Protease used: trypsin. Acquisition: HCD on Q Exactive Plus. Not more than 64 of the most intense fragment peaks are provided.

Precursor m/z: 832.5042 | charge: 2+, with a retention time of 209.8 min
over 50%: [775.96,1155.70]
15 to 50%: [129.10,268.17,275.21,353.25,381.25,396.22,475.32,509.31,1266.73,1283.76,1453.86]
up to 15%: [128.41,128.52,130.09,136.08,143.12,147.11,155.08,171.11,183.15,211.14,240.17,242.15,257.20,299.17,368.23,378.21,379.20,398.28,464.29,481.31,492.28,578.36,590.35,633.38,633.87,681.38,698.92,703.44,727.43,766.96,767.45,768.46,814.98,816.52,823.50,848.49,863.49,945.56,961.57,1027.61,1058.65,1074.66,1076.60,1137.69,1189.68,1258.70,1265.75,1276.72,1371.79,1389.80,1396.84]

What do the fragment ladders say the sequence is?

The precursor at m/z 832.5042 with charge 2+ has a neutral mass of 1662.994 Da.

In the y series, reading runs from the C-terminus and begins at water plus a proton (19.018):
y1 147.11: +128.09 = K
y2 275.21: +128.10 = K
y4 475.32: +200.11 = a gap that fits L/I + S, or T + V (order open)
y5 590.35: +115.03 = D
y6 703.44: +113.09 = L/I
y7 816.52: +113.08 = L/I
y8 945.56: +129.04 = E
y9 1058.65: +113.09 = L/I
y10 1155.70: +97.05 = P
y11 1283.76: +128.06 = Q
y12 1396.84: +113.08 = L/I
y13 1453.86: +57.02 = G
The whole peptide (MH+) lies 210.14 above the last y ion, matching a gap that fits L/I + P (order open)

b series, read from the N-terminus, starting from a proton (1.007):
b2 211.14: +210.13 = a gap that fits L/I + P (order open)
b3 268.17: +57.03 = G
b4 381.25: +113.08 = L/I
b5 509.31: +128.06 = Q
b? 848.49: +339.18 = a gap that this step does not resolve
b? 961.57: +113.08 = L/I
b? 1074.66: +113.09 = L/I
b? 1189.68: +115.02 = D
b? 1276.72: +87.04 = S
b? 1389.80: +113.08 = L/I
Taking water and the last b ion from MH+ leaves 256.19 = perhaps K + K

Partial sequence: <210.13>GLQPLELLDSLKK. Leu and Ile weigh the same, so both are written L.

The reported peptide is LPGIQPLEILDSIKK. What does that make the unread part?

- LP: calculated 210.137, observed 210.13
The peptide's calculated mass is 1662.992 Da.

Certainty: confident
Identified fragments:
mz,ion
129.10,y1-H2O
130.09,y1-NH3
143.12,internal GI-CO
147.11,y1
155.08,internal PG
171.11,internal GI
183.15,a2
211.14,b2
240.17,a3
242.15,internal IQ
257.20,y2-H2O
268.17,b3
275.21,y2
299.17,internal GIQ
353.25,a4
381.25,b4
396.22,internal PGIQ
475.32,y4
481.31,a5
492.28,b5-NH3
509.31,b5
578.36,y10++
590.35,y5
633.38,y11-H2O++
633.87,y11-NH3++
681.38,internal PLEILD
698.92,y12++
703.44,y6
727.43,y13++
766.96,y14-H2O++
767.45,y14-NH3++
775.96,y14++
816.52,y7
823.50,prec-H2O++
848.49,b8
945.56,y8
961.57,b9
1058.65,y9
1074.66,b10
1137.69,y10-H2O
1155.70,y10
1189.68,b11
1258.70,b12-H2O
1265.75,y11-H2O
1266.73,y11-NH3
1276.72,b12
1283.76,y11
1371.79,b13-H2O
1389.80,b13
1396.84,y12
1453.86,y13